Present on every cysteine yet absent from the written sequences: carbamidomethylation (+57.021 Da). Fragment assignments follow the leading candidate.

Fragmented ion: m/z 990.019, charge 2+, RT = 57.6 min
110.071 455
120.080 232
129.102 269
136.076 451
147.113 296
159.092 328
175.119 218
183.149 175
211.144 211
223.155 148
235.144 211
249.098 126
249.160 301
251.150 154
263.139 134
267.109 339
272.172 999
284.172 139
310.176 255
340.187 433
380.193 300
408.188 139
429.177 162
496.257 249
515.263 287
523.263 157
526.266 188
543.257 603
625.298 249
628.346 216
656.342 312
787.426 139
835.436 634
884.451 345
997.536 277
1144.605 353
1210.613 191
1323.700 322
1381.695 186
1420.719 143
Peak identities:
835.436  y_6
543.257  b_4
110.071  H immonium
136.076  Y immonium
340.187  int PLE
1144.605  b_9
884.451  b_7
267.109  int EH
159.092  W immonium
1323.700  y_10
656.342  b_5
249.160  a_2
380.193  int IEH
147.113  y_1
515.263  a_4
997.536  b_8
129.102  y_1-H2O
310.176  y_2
496.257  y_3
625.298  y_4
120.080  F immonium
628.346  a_5
211.144  int PL
1210.613  y_9
526.266  int PLEW
183.149  int PL-CO
251.150  int HI
223.155  int HI-CO
787.426  y_12(2+)
249.098  int EH-H2O
Ranked matches: {"YIEHILDLFPLEWYK": "confident, 99%"}
Modified residues: none
Chemical formula: C99H139N19O24
Calculated mass: 1978.0240 Da
Intensity explained: 78%
Backbone bonds with an ion: 11 of 14
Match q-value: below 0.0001
Measured neutral mass: 1978.023 Da

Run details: This sample is of Prevotella intermedia ATCC 25611 = DSM 20706 origin. Sample conditions: strain: ATCC 25611; medium: brain-heart infusion and tryptic soy broth with hemin, vitamin K and cysteine; time: 24 h growth. Digested with trypsin. These spectra were measured on Orbitrap Fusion Lumos.